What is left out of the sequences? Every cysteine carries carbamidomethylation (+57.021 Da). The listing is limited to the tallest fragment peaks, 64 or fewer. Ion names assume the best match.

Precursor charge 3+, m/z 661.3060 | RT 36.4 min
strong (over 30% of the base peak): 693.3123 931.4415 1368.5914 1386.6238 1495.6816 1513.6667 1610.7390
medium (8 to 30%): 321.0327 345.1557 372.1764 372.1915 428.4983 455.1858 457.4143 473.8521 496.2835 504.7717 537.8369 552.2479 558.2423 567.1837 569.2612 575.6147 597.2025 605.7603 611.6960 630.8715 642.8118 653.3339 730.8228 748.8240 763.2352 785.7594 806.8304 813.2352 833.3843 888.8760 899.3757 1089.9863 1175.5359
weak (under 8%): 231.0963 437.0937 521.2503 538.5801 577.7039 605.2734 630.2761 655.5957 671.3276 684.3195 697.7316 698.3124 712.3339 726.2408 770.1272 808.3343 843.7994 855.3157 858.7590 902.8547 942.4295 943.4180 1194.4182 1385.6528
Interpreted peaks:
558.2423 y4
671.3276 y5
931.4415 y7
693.3123 y11++
1513.6667 y12
1610.7390 y13
372.1764 b3
1368.5914 y11-NH3
684.3195 y11-H2O++
1495.6816 y12-H2O
748.8240 y12-NH3++
231.0963 a2
455.1858 int. QPND
ID: EELPQPNDQPYINHCK
Assignment confidence: very likely
Not ruled out: -
Modifications: only the fixed ones; Chemical formula: C85H128N24O29S; Mass error: -1.9 ppm; Share of listed intensity explained: 44%

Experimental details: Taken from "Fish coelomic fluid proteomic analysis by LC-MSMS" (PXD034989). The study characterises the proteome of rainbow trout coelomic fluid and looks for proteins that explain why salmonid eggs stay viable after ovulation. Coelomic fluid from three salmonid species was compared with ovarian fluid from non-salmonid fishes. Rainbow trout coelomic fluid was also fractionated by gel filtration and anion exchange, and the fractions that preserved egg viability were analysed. Peptides were generated by digestion with trypsin. MS used: timsTOF Pro.